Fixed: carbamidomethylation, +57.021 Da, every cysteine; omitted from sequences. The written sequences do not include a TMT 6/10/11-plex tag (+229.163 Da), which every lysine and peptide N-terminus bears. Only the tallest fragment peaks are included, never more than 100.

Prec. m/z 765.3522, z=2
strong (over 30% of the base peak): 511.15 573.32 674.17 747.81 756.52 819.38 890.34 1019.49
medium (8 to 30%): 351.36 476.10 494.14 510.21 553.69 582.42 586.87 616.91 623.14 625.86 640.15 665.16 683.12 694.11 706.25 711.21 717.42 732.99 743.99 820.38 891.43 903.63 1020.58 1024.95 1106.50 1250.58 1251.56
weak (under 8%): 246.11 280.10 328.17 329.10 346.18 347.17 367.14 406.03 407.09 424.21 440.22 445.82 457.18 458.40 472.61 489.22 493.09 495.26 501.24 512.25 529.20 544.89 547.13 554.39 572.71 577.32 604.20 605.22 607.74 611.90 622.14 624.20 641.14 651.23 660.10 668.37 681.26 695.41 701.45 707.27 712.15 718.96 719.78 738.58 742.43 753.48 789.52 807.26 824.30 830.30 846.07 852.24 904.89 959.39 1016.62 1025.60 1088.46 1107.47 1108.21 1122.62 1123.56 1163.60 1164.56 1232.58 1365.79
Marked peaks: [(280.10, "y2 +NF"), (367.14, "y3 +S"), (424.21, "y4 +G"), (511.15, "y5 +S"), (640.15, "y6 +E"), (711.21, "y7 +A"), (824.30, "y8 +L"), (476.10, "b2 +MD"), (577.32, "b3 +T"), (706.25, "b4 +E"), (819.38, "b5 +L"), (890.34, "b6 +A"), (1019.49, "b7 +E"), (1106.50, "b8 +S"), (1163.60, "b9 +G"), (1250.58, "b10 +S"), (406.03, "y4-H2O"), (493.09, "y5-H2O"), (494.14, "y5-NH3"), (622.14, "y6-H2O"), (623.14, "y6-NH3"), (694.11, "y7-NH3"), (807.26, "y8-NH3"), (1088.46, "b8-H2O"), (1232.58, "b10-H2O"), (756.52, "precursor-H2O^2"), (495.26, "y5-NH3 M+1"), (512.25, "y5 M+1"), (624.20, "y6-NH3 M+1"), (641.14, "y6 M+1"), (707.27, "b4 M+1"), (712.15, "y7 M+1"), (820.38, "b5 M+1"), (891.43, "b6 M+1"), (1020.58, "b7 M+1"), (1107.47, "b8 M+1"), (1164.56, "b9 M+1"), (1251.56, "b10 M+1")]
Peptide call: MDTELAESGSNF (prob. 99%)
Modifications: only the fixed ones | Theoretical neutral mass: 1528.6918 Da | Explained intensity: 55% | Precursor neutral mass: 1528.690 Da | Peptide ends: one end was not made by the enzyme | Order not fixed by the main ion series: M1-D2, N11-F12

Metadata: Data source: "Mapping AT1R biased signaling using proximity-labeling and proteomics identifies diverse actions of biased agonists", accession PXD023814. Sampled organism(s): Homo sapiens. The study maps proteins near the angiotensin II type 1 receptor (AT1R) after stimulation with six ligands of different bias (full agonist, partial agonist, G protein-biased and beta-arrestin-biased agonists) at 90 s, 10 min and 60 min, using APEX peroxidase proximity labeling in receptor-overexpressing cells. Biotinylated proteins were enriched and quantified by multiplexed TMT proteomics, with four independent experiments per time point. Experimental condition: material: cells (streptavidin-enriched proximity-labeled proteins); genotype: doxycycline-inducible AT1R-APEX overexpression; extract: biotin-streptavidin enrichment; method: TMT multiplexed labeling, Orbitrap. The protein sample was treated with trypsin for digestion. Fragmented by CID. Fragment tolerance: 0.5 m/z.